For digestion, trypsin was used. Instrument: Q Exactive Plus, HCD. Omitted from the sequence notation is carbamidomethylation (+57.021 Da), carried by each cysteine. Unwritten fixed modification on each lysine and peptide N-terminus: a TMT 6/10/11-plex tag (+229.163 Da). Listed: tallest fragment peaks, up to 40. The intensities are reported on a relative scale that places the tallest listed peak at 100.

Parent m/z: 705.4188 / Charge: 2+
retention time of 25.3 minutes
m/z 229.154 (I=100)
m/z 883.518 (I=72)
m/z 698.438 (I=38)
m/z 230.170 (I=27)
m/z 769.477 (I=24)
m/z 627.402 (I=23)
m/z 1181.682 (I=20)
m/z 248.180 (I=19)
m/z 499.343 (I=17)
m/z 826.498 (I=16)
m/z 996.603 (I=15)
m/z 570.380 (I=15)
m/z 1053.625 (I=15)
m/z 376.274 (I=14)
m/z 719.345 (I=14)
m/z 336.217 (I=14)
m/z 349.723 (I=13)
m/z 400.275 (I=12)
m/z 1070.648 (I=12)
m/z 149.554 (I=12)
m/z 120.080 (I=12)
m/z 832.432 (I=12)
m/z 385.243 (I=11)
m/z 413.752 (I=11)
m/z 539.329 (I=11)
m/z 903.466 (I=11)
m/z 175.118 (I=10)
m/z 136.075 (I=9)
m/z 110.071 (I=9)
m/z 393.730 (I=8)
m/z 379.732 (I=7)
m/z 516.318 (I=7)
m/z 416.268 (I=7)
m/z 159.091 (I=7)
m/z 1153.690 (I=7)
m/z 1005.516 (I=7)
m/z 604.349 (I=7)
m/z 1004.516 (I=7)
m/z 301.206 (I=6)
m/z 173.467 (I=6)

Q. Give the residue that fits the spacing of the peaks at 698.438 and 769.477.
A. The interval measures 71.039 and matches alanine (A), residue mass 71.037.

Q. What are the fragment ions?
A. 229.154 [y2], 230.170 [whole tag], 301.206 [b1], 400.275 [b2], 499.343 [b3], 570.380 [b4], 627.402 [b5], 698.438 [b6], 769.477 [b7], 826.498 [b8], 883.518 [b9], 996.603 [b10], 1053.625 [b11], 1153.690 [a12], 1181.682 [b12]

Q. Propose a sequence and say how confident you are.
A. AVVAGAAGGIGQPL
P(correct): 99%

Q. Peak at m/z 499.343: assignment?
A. The peak at m/z 499.343 is assigned to b3, which represents the first 3 residues (AVV), charge 1+.

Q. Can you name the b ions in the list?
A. b1, b2, b3, b4, b5, b6, b7, b8, b9, b10, b11 and b12.

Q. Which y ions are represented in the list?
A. y2.

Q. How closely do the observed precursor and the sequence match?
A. By calculation the m/z is 705.4193, which means an error of -0.7 ppm.